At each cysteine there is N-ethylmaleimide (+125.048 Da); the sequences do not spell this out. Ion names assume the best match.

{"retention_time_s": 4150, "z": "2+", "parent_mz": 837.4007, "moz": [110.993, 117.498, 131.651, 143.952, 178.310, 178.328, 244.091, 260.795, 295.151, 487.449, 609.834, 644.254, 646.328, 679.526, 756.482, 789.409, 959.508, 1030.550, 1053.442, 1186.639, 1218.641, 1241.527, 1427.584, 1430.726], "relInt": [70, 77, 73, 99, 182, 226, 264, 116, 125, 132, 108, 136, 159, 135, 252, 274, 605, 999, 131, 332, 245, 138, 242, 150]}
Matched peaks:
y7	789.409
y9 +GL	959.508
y10 +A	1030.550
y12 +GV	1186.639
y14 +DE	1430.726
b2 +DQ	244.091
b6	644.254
What it could be:
  DQDEGVAGLDTIEGVR: high
Modifications: none | Calculated mass: 1672.7904 Da | Intensity explained: 52% | Bonds covered: 5 of 15 | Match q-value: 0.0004 | Measured neutral mass: 1672.787 Da

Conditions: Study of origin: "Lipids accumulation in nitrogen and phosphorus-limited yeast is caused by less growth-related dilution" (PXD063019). Organisms in this study: Yarrowia lipolytica and Rhodotorula toruloides. The peptides come from proteins digested with trypsin. Acquired with HCD fragmentation.